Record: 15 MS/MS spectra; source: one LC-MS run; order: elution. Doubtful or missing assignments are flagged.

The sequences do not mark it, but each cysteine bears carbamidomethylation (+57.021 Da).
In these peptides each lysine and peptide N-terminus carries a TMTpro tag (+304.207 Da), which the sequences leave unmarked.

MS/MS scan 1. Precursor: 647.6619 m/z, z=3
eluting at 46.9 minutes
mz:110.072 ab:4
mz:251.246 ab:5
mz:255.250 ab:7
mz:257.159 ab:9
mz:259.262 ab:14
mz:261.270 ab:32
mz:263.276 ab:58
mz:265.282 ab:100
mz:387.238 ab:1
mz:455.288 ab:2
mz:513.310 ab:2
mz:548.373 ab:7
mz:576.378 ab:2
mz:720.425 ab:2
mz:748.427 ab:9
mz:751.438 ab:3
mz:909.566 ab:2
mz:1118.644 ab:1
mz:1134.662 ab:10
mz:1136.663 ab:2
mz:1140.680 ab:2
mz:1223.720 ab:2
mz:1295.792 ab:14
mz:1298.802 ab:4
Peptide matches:
- AHVCGQACAACK (0.60)
Ion assignments: 513.310 -> b2 +AH, 257.159 -> b2(2+), 110.072 -> H immonium

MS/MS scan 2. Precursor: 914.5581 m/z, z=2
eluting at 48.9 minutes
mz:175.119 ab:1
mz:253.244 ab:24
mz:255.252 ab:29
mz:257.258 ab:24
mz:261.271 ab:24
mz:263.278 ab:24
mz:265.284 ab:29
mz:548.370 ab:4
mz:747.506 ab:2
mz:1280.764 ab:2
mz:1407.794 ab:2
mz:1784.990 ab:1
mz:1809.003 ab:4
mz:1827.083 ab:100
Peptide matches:
- KETNQAPK (0.60)
Ion assignments: 548.370 -> y2 +PK, 1280.764 -> b6

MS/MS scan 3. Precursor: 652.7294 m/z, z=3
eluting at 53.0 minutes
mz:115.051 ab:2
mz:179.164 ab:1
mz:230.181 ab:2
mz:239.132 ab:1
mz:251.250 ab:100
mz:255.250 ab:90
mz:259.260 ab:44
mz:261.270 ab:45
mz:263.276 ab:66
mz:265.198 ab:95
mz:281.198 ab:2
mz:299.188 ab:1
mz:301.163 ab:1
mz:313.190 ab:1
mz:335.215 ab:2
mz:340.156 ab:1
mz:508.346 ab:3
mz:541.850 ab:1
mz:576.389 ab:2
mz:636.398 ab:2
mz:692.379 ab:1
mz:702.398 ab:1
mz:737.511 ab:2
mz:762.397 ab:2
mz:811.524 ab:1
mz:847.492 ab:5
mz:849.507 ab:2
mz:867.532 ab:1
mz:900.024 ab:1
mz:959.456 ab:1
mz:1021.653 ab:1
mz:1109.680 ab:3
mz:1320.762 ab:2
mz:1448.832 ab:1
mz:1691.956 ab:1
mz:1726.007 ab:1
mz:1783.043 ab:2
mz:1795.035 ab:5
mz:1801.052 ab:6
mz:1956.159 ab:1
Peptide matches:
- KVEGSPNQGK (0.90)
Ion assignments: 508.346 -> y2 +GK, 636.398 -> y3 +Q, 847.492 -> y5 +PN, 737.511 -> b1 +K, 1109.680 -> b5, 1320.762 -> b7 +PN, 1448.832 -> b8 +Q, 1956.159 -> precursor

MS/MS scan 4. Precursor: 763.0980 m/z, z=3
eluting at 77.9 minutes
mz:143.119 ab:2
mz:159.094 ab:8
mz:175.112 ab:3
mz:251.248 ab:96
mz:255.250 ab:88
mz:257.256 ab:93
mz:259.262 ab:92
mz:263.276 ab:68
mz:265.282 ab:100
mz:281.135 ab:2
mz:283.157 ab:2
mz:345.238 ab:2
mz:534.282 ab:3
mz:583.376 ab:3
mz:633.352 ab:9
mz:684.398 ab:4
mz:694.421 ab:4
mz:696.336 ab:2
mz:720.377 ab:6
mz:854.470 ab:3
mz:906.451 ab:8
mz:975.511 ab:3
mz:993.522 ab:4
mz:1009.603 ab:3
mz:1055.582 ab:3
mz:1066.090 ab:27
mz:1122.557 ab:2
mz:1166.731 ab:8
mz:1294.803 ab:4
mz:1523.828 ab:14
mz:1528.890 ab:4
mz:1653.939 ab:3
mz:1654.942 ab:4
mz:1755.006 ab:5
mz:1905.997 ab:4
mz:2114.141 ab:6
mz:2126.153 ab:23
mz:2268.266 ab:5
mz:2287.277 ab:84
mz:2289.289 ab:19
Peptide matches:
- NDVSWSQPGEKK (0.90)
Ion assignments: 1166.731 -> y5, 1294.803 -> y6 +Q, 1654.942 -> y9 +SWS, 534.282 -> b2 +ND, 633.352 -> b3 +V, 720.377 -> b4 +S, 906.451 -> b5 +W, 2287.277 -> precursor, 159.094 -> W immonium

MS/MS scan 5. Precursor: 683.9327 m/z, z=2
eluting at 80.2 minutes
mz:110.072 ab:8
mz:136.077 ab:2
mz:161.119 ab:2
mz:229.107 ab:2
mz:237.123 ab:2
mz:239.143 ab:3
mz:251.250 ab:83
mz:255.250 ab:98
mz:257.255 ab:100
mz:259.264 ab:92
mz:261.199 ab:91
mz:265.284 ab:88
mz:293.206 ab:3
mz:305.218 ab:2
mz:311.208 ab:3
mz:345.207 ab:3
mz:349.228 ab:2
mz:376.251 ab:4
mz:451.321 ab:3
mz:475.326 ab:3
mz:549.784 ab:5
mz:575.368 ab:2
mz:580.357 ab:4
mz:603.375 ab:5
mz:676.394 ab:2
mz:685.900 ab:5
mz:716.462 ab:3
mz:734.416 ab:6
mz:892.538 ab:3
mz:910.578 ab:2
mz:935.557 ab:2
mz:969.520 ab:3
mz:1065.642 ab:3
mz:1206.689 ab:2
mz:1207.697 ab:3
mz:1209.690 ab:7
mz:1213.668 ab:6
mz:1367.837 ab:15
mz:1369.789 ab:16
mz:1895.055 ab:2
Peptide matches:
- AVQLAEK (0.90)
Ion assignments: 451.321 -> y1 +K, 580.357 -> y2 +E, 892.538 -> y5 +QLA, 376.251 -> b1 +A, 475.326 -> b2 +V, 603.375 -> b3 +Q, 716.462 -> b4 +L

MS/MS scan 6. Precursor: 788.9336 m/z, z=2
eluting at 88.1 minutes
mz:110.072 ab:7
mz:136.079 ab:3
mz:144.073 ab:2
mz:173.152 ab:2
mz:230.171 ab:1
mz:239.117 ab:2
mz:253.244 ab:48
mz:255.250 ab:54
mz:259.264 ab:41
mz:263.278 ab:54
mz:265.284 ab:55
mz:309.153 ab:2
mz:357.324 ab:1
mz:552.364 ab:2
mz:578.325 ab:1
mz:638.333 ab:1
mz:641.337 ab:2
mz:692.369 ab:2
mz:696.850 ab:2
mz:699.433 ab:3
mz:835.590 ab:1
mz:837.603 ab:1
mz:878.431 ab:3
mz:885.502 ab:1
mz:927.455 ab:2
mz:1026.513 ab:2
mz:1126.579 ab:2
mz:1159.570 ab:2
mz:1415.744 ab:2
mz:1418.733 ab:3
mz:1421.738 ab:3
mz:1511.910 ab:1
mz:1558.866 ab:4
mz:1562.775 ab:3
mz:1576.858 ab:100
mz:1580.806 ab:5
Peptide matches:
- LCNGEFTK (0.90)
Ion assignments: 552.364 -> y2 +TK, 699.433 -> y3 +F, 885.502 -> y5 +GE, 1159.570 -> y7 +CN, 578.325 -> b2 +LC, 692.369 -> b3 +N, 878.431 -> b5 +GE, 1576.858 -> precursor

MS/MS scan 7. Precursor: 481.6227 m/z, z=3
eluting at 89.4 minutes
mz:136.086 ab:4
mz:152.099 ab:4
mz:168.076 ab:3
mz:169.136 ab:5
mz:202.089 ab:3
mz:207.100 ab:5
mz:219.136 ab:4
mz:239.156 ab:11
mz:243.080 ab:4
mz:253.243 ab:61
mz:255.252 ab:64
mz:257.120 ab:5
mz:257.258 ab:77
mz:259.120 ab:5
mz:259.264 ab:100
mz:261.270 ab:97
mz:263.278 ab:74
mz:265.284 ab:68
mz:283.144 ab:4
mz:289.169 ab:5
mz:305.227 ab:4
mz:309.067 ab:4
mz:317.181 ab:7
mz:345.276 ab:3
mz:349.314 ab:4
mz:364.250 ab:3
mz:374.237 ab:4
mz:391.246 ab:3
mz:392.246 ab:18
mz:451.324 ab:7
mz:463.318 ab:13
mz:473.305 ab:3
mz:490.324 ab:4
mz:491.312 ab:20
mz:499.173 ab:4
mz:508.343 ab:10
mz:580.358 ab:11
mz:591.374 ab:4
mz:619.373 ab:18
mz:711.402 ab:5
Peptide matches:
- SVQLMEK (0.90)
Ion assignments: 451.324 -> y1 +K, 580.358 -> y2 +E, 711.402 -> y3 +M, 392.246 -> b1 +S, 491.312 -> b2 +V, 619.373 -> b3 +Q, 473.305 -> b2-H2O, 364.250 -> a1, 463.318 -> a2, 591.374 -> a3

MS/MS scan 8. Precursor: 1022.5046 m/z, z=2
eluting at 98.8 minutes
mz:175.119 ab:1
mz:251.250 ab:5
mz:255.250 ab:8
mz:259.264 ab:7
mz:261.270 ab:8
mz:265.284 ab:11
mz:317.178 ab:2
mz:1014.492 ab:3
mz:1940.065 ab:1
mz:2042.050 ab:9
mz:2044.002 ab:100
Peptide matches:
- QCWQNYPYQPLSR (0.60)
Ion assignments: 175.119 -> y1 +R, 2044.002 -> precursor

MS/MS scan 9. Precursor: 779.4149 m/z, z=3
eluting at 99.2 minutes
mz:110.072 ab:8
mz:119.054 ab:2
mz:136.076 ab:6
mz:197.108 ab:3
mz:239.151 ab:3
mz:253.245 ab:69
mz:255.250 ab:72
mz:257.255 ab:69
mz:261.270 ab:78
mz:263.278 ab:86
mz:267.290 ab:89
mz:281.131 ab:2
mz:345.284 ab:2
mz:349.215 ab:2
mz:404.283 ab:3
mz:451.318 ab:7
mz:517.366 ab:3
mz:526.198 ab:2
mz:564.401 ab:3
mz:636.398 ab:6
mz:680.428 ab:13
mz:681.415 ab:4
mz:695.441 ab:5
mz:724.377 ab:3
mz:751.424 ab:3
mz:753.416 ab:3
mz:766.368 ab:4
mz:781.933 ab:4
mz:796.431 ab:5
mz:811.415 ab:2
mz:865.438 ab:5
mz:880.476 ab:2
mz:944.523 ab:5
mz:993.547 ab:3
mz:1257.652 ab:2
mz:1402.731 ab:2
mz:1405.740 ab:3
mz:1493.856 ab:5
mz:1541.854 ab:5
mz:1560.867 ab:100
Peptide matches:
- VIYPTDSQGQFCGQK (0.90)
Ion assignments: 451.318 -> y1 +K, 636.398 -> y3 +GQ, 796.431 -> y4 +C, 404.283 -> b1 +V, 517.366 -> b2 +I, 680.428 -> b3 +Y, 993.547 -> b6 +PTD, 136.076 -> Y immonium

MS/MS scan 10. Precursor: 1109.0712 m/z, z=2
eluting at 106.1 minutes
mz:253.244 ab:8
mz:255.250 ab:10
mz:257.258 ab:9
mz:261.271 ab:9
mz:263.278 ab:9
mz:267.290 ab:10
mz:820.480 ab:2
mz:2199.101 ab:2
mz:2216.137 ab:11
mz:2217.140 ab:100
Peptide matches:
- SEDFQNSVWSGPAGK (0.60)
Ion assignments: 820.480 -> y6, 2217.140 -> precursor

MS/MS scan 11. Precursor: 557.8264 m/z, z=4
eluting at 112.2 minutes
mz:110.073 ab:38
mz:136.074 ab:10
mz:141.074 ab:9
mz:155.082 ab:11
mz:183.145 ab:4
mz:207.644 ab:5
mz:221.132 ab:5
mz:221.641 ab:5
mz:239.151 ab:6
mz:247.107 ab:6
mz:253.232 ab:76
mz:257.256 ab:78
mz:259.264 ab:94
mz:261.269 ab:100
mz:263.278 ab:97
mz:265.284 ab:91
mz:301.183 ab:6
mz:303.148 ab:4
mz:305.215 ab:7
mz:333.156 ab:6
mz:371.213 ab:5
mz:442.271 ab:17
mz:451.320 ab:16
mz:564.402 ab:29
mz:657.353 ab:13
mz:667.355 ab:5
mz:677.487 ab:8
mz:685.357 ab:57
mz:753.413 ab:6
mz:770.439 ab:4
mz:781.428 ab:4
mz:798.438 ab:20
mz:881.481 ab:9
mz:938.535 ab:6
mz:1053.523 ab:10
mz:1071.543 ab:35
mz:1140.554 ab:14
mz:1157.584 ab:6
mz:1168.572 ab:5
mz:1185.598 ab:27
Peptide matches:
- HNELTGDNVGPLILK (0.99)
Ion assignments: 451.320 -> y1 +K, 564.402 -> y2 +L, 677.487 -> y3 +I, 442.271 -> b1 +H, 221.641 -> b1(2+), 685.357 -> b3 +NE, 798.438 -> b4 +L, 1071.543 -> b7 +TGD, 1185.598 -> b8 +N, 667.355 -> b3-H2O, 781.428 -> b4-NH3, 881.481 -> b5-H2O, 1053.523 -> b7-H2O, 1168.572 -> b8-NH3, 657.353 -> a3, 1157.584 -> a8, 110.073 -> H immonium, 305.215 -> intact tag

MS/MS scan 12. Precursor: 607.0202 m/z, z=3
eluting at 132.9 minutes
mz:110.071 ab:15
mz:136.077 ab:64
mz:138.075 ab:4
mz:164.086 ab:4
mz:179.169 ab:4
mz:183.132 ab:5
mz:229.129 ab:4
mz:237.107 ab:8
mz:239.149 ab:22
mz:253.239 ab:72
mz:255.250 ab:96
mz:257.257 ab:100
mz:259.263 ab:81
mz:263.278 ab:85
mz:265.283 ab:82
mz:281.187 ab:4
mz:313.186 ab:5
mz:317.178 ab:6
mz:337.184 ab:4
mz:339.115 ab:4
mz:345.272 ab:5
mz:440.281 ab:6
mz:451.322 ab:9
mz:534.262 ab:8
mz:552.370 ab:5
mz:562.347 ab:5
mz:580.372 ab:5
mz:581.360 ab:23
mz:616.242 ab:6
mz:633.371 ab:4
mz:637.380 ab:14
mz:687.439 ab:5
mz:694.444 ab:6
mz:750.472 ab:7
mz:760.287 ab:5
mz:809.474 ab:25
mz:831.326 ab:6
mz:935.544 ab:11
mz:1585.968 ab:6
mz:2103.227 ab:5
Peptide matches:
- YILDYPLGEK (0.99)
Ion assignments: 451.322 -> y1 +K, 580.372 -> y2 +E, 637.380 -> y3 +G, 750.472 -> y4 +L, 581.360 -> b2 +YI, 694.444 -> b3 +L, 809.474 -> b4 +D, 562.347 -> y2-H2O, 440.281 -> a1, 136.077 -> Y immonium

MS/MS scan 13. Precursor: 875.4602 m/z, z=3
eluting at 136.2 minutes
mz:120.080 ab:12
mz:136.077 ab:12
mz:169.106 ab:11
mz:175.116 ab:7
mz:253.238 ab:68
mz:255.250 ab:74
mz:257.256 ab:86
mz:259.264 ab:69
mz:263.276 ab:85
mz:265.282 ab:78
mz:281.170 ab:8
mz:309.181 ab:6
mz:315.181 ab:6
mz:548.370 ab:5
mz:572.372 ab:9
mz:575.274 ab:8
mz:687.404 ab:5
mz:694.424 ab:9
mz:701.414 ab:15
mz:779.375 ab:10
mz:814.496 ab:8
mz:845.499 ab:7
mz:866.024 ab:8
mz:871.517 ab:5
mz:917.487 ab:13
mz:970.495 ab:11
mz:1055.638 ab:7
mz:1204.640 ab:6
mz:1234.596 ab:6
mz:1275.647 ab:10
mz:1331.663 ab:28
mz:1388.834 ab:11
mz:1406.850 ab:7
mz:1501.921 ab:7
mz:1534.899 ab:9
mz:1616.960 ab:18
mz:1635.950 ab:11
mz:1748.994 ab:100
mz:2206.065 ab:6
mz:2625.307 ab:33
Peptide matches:
- GPIELGTTYGPPGSTLGFPESSR (0.90)
Ion assignments: 175.116 -> y1 +R, 575.274 -> y5, 779.375 -> y7 +GF, 1234.596 -> y12, 1331.663 -> y13 +P, 572.372 -> b3 +GPI, 701.414 -> b4 +E, 814.496 -> b5 +L, 871.517 -> b6 +G, 120.080 -> F immonium, 136.077 -> Y immonium

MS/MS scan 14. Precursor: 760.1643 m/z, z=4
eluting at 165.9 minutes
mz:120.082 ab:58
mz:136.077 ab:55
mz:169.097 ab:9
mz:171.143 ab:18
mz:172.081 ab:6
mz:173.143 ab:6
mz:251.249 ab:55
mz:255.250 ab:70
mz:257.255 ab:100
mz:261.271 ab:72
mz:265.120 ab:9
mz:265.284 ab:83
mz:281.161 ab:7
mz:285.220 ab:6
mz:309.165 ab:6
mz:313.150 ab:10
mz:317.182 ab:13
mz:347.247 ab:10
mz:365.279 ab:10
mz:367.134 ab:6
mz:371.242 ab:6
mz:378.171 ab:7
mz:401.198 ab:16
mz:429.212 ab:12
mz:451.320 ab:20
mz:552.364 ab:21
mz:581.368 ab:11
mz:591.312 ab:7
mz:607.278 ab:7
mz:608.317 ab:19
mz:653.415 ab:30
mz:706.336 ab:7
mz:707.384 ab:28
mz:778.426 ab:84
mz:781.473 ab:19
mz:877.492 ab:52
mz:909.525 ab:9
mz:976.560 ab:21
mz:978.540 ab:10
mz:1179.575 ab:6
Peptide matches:
- DSTVAVVVYDITNVNSFQQTTK (0.90)
Ion assignments: 451.320 -> y1 +K, 552.364 -> y2 +T, 653.415 -> y3 +T, 781.473 -> y4 +Q, 909.525 -> y5 +Q, 608.317 -> b3 +DST, 707.384 -> b4 +V, 778.426 -> b5 +A, 877.492 -> b6 +V, 976.560 -> b7 +V, 120.082 -> F immonium, 136.077 -> Y immonium

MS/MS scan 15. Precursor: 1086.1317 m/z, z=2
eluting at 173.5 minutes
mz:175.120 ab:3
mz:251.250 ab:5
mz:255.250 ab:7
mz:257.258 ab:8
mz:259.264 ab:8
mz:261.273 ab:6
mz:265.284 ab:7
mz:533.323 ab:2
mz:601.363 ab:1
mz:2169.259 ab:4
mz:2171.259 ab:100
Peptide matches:
- EVPLSALTNILDAELIR (0.60)
Ion assignments: 175.120 -> y1 +R, 601.363 -> y5, 533.323 -> b2 +EV, 2171.259 -> precursor

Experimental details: Sample species: Cricetulus griseus. Sample conditions: run type: fraction series; strain: CHO-K1 GS; material: cells; extract: tryptic peptides, high pH reversed-phase fraction; fraction: fraction 3. The enzyme used for digestion was trypsin. Run on timsTOF Pro.